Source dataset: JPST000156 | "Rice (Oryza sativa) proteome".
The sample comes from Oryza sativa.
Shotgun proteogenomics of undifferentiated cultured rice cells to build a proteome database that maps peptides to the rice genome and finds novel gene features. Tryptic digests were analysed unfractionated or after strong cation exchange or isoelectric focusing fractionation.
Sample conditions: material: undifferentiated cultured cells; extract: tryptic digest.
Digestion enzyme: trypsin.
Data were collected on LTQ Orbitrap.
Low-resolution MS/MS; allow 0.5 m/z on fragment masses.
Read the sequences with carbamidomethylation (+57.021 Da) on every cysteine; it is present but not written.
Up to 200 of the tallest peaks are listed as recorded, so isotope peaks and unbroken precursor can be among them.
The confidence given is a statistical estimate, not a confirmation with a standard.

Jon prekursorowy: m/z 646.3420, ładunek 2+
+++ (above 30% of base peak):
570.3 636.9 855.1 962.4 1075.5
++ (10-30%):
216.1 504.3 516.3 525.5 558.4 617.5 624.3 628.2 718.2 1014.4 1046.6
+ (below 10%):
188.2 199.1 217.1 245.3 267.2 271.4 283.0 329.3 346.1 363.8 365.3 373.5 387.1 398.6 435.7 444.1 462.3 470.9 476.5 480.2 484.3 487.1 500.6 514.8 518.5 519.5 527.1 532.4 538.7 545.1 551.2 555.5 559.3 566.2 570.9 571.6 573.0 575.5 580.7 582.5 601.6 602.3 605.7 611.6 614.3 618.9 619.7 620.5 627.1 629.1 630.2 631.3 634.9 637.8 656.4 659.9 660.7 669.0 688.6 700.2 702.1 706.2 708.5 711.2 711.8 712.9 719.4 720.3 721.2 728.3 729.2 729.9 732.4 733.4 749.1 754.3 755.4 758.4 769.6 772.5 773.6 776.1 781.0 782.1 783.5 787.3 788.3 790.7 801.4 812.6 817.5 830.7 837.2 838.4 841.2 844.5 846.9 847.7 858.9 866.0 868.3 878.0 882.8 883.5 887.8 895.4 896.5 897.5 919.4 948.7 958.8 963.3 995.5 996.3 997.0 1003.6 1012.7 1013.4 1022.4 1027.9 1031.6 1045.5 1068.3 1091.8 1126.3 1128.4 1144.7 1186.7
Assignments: -
Putative IDs: unknown